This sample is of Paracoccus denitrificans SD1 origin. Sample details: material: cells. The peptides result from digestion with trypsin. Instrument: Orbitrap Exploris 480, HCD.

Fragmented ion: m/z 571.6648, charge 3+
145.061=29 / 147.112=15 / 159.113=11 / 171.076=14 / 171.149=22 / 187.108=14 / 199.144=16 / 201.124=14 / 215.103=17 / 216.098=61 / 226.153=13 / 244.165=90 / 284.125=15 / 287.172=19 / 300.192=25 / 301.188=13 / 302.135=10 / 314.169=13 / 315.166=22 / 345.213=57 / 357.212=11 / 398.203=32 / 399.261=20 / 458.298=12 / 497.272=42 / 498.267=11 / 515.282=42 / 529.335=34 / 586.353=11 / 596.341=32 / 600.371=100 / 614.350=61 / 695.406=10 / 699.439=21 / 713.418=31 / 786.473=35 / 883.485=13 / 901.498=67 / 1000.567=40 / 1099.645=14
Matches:
1. SGAVSLVVVDSVAALTPK	0.99
Elemental formula: C76H133N19O25; Monoisotopic mass: 1711.9720 Da; Precursor error: +0.3 ppm; Share of listed intensity explained: 94%; Bond coverage: 15 of 17; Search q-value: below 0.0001; Source protein: Protein RecA (recA, P95469); Residues: 147-164; Taxon: Paracoccus denitrificans; Neutral mass: 1711.973 Da
Interpreted peaks: {"y6": 600.371, "y2": 244.165, "y9": 901.498, "b7": 614.350, "b3": 216.098, "y3": 345.213, "b6-H2O": 497.272, "b6": 515.282, "y10": 1000.567, "y8": 786.473, "y5": 529.335, "b7-H2O": 596.341, "b8": 713.418, "b2": 145.061, "int. VSL": 300.192, "b4": 315.166, "int. VV-CO": 171.149, "y7": 699.439, "int. VSLV": 399.261, "a4": 287.172, "int. VD": 215.103, "int. VV": 199.144, "y1": 147.112, "int. VDS-H2O": 284.125, "int. VS": 187.108, "y11": 1099.645, "int. SL": 201.124, "y9-H2O": 883.485, "int. VVD": 314.169, "y2-H2O": 226.153, "y4": 458.298, "a7": 586.353, "int. VS-CO": 159.113, "int. AALT": 357.212, "b8-H2O": 695.406, "int. VDS": 302.135}